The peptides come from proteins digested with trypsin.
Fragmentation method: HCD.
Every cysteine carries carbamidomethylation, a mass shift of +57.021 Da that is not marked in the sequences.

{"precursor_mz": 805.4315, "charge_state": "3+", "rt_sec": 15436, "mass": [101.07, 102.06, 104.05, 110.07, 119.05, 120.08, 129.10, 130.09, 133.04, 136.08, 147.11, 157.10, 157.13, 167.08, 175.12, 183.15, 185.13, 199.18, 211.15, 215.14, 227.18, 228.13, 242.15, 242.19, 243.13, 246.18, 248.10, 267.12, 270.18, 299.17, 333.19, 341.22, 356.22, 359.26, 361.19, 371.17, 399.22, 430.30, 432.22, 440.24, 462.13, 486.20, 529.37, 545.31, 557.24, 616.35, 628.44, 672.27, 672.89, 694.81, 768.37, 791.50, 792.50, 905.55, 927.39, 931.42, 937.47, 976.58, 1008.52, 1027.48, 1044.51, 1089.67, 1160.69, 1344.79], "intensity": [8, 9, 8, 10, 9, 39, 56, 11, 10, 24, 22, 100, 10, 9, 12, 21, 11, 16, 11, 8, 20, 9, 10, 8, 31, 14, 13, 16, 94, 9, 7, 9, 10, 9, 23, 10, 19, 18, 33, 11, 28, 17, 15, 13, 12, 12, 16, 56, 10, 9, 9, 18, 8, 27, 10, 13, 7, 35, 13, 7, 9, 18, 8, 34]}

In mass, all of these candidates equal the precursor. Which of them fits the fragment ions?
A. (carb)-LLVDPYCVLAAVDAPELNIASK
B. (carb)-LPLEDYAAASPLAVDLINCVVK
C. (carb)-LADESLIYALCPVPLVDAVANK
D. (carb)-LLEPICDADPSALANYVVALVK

D: (carb)-LLEPICDADPSALANYVVALVK.

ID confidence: firm, 99%
Marked peaks: 102.06 -> E immonium, 129.10 -> a1, 130.09 -> y1-NH3, 133.04 -> C(cam) immonium, 136.08 -> Y immonium, 147.11 -> y1, 157.10 -> b1, 157.13 -> int AL-CO, 183.15 -> int PI-CO, 185.13 -> int AL, 211.15 -> int PI, 215.14 -> int LE-CO, 242.19 -> a2, 243.13 -> int LE, 246.18 -> y2, 270.18 -> b2, 299.17 -> int LAN, 359.26 -> y3, 371.17 -> int PIC, 399.22 -> b3, 430.30 -> y4, 462.13 -> int CDAD, 486.20 -> int PICD, 529.37 -> y5, 557.24 -> int PICDA, 628.44 -> y6, 672.27 -> int PICDAD, 672.89 -> y13++, 791.50 -> y7, 905.55 -> y8, 976.58 -> y9, 1008.52 -> y19++, 1089.67 -> y10, 1344.79 -> y13